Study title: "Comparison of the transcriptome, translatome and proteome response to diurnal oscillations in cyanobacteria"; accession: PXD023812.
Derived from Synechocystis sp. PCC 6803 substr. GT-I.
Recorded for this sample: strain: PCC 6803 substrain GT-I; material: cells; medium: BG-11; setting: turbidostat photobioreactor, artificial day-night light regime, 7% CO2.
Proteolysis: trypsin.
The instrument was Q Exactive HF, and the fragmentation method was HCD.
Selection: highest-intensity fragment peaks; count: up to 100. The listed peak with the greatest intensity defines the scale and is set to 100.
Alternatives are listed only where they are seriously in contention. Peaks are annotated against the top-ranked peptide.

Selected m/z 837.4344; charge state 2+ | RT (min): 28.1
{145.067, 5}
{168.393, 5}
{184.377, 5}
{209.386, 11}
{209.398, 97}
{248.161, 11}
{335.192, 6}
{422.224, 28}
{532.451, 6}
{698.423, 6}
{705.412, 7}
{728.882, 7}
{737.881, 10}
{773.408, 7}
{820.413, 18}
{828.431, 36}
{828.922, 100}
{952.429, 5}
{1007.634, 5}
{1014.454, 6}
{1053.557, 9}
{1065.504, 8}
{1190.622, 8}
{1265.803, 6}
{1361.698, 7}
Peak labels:
  248.161 y2
  335.192 y3
  422.224 y4
  705.412 y7
  728.882 y14-H2O^2
  737.881 y14^2
  773.408 y15^2
  828.431 precursor-H2O^2
  828.922 precursor-NH3^2
  952.429 b9-NH3
  1053.557 y10
  1065.504 b10-NH3
  1190.622 y11
  1361.698 y13
Putative IDs:
1) QALGNHAYNIAVSSTK: 0.99
Formula: C72H116N22O24; Intensity explained: 60%; Backbone bonds with an ion: 9 of 15; Observed mass: 1672.854 Da